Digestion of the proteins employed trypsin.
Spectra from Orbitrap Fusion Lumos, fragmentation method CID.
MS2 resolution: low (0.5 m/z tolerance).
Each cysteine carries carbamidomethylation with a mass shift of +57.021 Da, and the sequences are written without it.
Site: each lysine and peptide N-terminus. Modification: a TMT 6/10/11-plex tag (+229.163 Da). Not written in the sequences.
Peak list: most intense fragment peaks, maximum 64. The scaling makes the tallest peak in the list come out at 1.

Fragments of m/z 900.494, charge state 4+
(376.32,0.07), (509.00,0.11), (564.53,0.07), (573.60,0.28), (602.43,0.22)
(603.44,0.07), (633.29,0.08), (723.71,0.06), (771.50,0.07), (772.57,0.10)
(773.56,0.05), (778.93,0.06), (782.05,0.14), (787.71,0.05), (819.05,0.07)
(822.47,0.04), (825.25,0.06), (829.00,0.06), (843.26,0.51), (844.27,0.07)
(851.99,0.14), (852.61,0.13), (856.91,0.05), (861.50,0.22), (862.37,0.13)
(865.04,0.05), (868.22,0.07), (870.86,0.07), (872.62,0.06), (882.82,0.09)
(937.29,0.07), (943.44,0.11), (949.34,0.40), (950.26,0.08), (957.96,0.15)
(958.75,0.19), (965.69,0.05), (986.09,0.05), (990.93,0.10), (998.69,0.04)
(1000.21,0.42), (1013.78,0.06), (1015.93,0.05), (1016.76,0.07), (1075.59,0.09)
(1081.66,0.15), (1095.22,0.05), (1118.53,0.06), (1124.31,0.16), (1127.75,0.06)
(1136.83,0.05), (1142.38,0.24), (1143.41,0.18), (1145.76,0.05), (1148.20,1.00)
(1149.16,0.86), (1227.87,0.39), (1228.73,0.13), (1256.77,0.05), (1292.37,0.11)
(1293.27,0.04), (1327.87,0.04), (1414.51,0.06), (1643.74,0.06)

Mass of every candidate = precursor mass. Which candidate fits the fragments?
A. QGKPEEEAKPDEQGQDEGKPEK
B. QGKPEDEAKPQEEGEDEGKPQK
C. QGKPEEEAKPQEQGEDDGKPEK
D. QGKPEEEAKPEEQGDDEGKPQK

Selected: A, QGKPEEEAKPDEQGQDEGKPEK.

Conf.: 0.99
Peak assignments: 376.32: y1, 602.43: y3, 1016.76: y5, 509.00: y5^2+, 1145.76: y6, 573.60: y6^2+, 787.71: y10^2+, 851.99: y11^2+, 957.96: y13^2+, 1136.83: y14^2+, 782.05: y15^3+, 1414.51: y19^2+, 943.44: y19^3+, 1081.66: y21^3+, 772.57: b3, 1256.77: b7, 1327.87: b8, 843.26: b9^2+, 949.34: b11^2+, 1013.78: b12^2+, 1227.87: b16^2+, 1000.21: b19^3+, 633.29: b11^3+ or y13-H2O^3+, 1075.59: b21^3+ or y21-H2O^3+, 1292.37: b17^2+ or y17-H2O^2+, 603.44: y3 isotope, 773.56: b3 isotope